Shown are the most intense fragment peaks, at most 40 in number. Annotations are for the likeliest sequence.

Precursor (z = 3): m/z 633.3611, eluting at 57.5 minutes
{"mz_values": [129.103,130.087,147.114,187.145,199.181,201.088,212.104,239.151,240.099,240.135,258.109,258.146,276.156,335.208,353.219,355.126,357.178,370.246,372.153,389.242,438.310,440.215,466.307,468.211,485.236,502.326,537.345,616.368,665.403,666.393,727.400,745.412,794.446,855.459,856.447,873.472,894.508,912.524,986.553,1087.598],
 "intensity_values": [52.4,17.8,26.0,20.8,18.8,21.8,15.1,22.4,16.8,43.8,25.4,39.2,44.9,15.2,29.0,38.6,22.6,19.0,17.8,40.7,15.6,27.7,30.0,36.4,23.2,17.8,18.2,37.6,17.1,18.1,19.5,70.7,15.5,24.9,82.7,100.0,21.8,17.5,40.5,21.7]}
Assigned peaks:
y7	873.472
y7-NH3	856.447
y6	745.412
y1-H2O	129.103
y2	276.156
b2-NH3	240.135
y3	389.242
y8	986.553
y2-H2O	258.146
y5	616.368
b4-NH3	466.307
b3-NH3	353.219
y1	147.114
int EQ	258.109
y7-H2O	855.459
int LQEN	485.236
int ENL	357.178
b2-H2O	239.151
b8-H2O	894.508
int AE	201.088
y9	1087.598
y6-H2O	727.400
b3	370.246
b5-NH3	537.345
y1-NH3	130.087
y4	502.326
int QEN	372.153
b8	912.524
b6-H2O	665.403
int EQ-H2O	240.099
b7-NH3	794.446
Peptide: QKLIAEQTLQENLIEK (firm, 99%)
Calculated mass: 1897.0520 Da; Mass error: +5.0 ppm; Explained intensity: 83%; Cleavages seen: 10 of 15; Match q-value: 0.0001; From protein: Telomere-associated protein RIF1 (RIF1, Q5UIP0); Residues: 1466-1481; Organism: Homo sapiens

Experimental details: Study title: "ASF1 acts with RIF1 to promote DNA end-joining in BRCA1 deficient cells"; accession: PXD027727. Source organism: Homo sapiens. Conditions of this sample: strain: HEK293T; material: cells; genotype: SFB tag knock-in at endogenous RIF1 N-terminus; treatment: bait: SFB-RIF1; extract: chromatin fraction, tandem affinity purification. Cleavage enzyme: trypsin. Note that the data were acquired on Q Exactive HF with HCD fragmentation.